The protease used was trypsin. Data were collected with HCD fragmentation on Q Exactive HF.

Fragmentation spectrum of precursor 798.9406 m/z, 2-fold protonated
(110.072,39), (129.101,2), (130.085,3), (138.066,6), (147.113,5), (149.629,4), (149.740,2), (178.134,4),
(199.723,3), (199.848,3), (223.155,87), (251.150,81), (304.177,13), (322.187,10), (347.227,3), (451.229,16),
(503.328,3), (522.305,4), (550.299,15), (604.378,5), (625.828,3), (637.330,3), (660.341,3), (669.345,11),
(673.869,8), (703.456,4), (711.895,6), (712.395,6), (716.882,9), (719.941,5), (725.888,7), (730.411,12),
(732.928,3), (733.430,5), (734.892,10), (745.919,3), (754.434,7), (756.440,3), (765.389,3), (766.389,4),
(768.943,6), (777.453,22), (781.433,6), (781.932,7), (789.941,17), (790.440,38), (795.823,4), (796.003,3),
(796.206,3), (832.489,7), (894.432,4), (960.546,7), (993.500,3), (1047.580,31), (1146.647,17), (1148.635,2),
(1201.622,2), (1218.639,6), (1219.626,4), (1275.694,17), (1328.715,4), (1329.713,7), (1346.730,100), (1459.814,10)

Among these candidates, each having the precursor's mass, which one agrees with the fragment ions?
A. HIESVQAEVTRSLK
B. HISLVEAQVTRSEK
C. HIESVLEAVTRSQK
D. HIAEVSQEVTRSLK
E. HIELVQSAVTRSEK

D, HIAEVSQEVTRSLK. Matched b and y ions stand at 17 for A, 7 for B, 7 for C, 24 for D and 8 for E.

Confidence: very high, 99%
What each peak is:
* 110.072 = immonium H
* 129.101 = y1-H2O+
* 130.085 = y1-NH3+
* 147.113 = y1+
* 223.155 = a2+
* 251.150 = b2+
* 304.177 = b3-H2O+
* 322.187 = b3+
* 347.227 = y3+
* 451.229 = b4+
* 503.328 = y4+
* 522.305 = a5+
* 550.299 = b5+
* 604.378 = y5+
* 625.828 = b11++
* 637.330 = b6+
* 660.341 = b12-H2O++
* 669.345 = b12++
* 673.869 = y12++
* 716.882 = b13-H2O++
* 725.888 = b13++
* 730.411 = y13++
* 765.389 = b7+
* 789.941 = p-H2O++
* 832.489 = y7+
* 894.432 = b8+
* 960.546 = y8+
* 993.500 = b9+
* 1047.580 = y9+
* 1146.647 = y10+
* 1275.694 = y11+
* 1328.715 = y12-H2O+
* 1329.713 = y12-NH3+
* 1346.730 = y12+
* 1459.814 = y13+